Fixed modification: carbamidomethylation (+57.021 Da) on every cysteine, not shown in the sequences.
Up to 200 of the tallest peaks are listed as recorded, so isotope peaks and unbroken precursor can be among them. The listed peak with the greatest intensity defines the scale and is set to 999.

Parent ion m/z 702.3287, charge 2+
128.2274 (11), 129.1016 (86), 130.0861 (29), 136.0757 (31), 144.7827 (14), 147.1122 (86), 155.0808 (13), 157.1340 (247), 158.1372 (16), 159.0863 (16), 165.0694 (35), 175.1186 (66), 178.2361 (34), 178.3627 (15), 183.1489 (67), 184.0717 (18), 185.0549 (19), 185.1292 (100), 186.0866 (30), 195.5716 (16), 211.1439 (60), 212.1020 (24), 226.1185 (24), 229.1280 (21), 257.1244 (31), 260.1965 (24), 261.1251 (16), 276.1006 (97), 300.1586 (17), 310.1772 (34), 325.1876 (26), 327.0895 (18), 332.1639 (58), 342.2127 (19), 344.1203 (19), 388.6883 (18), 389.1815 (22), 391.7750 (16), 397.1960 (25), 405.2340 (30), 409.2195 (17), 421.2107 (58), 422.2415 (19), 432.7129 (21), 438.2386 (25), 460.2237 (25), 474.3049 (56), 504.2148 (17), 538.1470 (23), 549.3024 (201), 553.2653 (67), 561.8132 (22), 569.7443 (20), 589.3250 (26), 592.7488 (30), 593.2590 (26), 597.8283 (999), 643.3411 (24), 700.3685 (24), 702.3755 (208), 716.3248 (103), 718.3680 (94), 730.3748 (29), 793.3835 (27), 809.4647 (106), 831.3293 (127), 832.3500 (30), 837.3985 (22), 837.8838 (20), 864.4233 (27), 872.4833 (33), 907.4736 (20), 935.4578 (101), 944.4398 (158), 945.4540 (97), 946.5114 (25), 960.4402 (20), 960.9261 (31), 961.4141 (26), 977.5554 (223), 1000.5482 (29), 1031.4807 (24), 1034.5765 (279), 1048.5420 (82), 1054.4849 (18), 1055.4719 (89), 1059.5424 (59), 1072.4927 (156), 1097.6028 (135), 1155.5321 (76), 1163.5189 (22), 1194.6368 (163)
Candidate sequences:
1. AIM[Oxidation]QLDYDQYK, 0.99
Mods: oxidation on M3; Elemental formula: C62H94N14O21S; Mass error: -0.7 ppm; Matched intensity: 25%; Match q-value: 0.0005
Peak annotations: 129.1016 y_1-H2O, 130.0861 y_1-NH3, 136.0757 imm Y, 147.1122 y_1, 157.1340 a_2, 158.1372 a_2 isotope, 185.1292 b_2, 310.1772 y_2, 332.1639 b_3, 421.2107 y_3-NH3, 438.2386 y_3, 460.2237 b_4, 504.2148 internal-M[Oxidation]QLD, 553.2653 y_4, 716.3248 y_5, 944.4398 y_7, 1054.4849 y_8-H2O, 1055.4719 y_8-NH3, 1072.4927 y_8, 1155.5321 y_9-CH4SO

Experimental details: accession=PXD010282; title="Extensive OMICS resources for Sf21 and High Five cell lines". Organisms in this study: Spodoptera frugiperda and Trichoplusia ni. The sample: strain: High Five; material: cells; extract: tryptic peptides, high pH reversed-phase prefractionated; method: MaxQuant Andromeda peak list, HCD FTMS. The peptides result from digestion with trypsin. Multiply charged fragments may be listed at their singly charged m/z, since the data were charge-deconvoluted.